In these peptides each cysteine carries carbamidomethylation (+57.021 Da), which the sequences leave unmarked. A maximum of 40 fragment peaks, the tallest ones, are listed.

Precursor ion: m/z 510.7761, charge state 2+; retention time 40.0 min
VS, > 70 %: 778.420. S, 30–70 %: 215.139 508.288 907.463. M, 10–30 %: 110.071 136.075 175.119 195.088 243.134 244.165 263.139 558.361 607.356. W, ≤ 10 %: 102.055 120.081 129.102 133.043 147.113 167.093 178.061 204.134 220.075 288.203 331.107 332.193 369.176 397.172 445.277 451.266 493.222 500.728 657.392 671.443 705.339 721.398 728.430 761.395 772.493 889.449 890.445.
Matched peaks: [(175.119, "y(1)"), (288.203, "y(2)"), (451.266, "y(3)"), (508.288, "y(4)"), (607.356, "y(5)"), (721.398, "y(6)"), (778.420, "y(7)"), (907.463, "y(8)"), (243.134, "b(2)"), (761.395, "y(7)-NH3"), (889.449, "y(8)-H2O"), (890.445, "y(8)-NH3"), (397.172, "b(4)-NH3"), (215.139, "a(2)"), (102.055, "imm. E"), (136.075, "imm. Y")]
Possible peptides:
#1 LEGNVGYLR | secure
PTMs: none; Formula: C45H73N13O14; Precursor error: -2.3 ppm; Share of listed intensity explained: 65%; Backbone bonds with an ion: 8 of 8; Protein match: Retinol-binding protein 3 (RBP3, P10745); Organism: Homo sapiens; Neutral mass: 1019.538 Da; Order not fixed by the main ion series: none

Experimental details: Organism(s): Homo sapiens. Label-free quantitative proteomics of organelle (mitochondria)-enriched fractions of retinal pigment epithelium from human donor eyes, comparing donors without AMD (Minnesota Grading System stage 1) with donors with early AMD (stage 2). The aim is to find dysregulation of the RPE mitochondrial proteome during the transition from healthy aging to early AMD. Experimental condition: material: retinal pigment epithelium, organelle-enriched fraction; clinical group: early AMD (Minnesota Grading System stage 2). Enzyme used for proteolysis: trypsin. The peptides were measured on Orbitrap Fusion Lumos.